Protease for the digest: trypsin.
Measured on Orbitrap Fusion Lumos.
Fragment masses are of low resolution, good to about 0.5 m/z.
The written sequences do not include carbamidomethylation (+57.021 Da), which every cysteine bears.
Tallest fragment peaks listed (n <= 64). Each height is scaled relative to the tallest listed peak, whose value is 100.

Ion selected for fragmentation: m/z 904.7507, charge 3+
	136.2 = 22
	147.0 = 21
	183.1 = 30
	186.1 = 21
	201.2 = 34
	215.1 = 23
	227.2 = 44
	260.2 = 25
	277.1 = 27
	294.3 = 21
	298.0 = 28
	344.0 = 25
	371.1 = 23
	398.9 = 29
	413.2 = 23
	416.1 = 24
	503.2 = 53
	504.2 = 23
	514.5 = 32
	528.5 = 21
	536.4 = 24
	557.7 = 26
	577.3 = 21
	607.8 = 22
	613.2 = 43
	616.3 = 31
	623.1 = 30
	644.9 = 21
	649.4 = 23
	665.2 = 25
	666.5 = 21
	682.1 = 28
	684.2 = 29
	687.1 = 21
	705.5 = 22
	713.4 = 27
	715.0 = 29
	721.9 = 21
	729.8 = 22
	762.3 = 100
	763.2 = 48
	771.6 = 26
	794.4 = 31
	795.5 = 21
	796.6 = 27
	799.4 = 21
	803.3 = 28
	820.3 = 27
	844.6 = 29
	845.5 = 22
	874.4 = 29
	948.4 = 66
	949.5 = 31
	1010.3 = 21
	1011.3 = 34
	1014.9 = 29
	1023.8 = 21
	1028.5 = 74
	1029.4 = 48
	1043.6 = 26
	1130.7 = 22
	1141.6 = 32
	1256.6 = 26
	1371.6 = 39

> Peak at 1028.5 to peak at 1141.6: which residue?
They sit 113.1 apart, and that matches leucine or isoleucine (L/I) (residue mass 113.1).

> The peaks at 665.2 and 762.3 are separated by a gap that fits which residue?
The step is 97.1; proline (P) has residue mass 97.1 and matches it.

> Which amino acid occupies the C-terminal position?
It is lysine (K).

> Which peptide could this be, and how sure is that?
#1 KPCQVANDDIDDLS[Phospho]LGEPEFEIK, almost certain, 99%

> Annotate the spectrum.
147.0: y1, 260.2: y2, 371.1: y3-18, 536.4: y4, 613.2: b5, 665.2: y5, 684.2: b6, 762.3: y6, 763.2: y6 isotope, 948.4: y8, 949.5: y8 isotope, 1011.3: b9-17, 1014.9: y17^2+, 1028.5: b9, 1029.4: b9 isotope, 1043.6: y9-18, 1141.6: b10, 1256.6: b11, 1371.6: b12

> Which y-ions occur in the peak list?
y1, y2, y4, y5, y6, y8 and y17.

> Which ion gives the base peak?
m/z 762.3 is identified as y6, representing the last 6 residues (PEFEIK), charge 1+.

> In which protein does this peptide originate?
Protein GLC8 (GLC8, P41818), residues 145 to 167.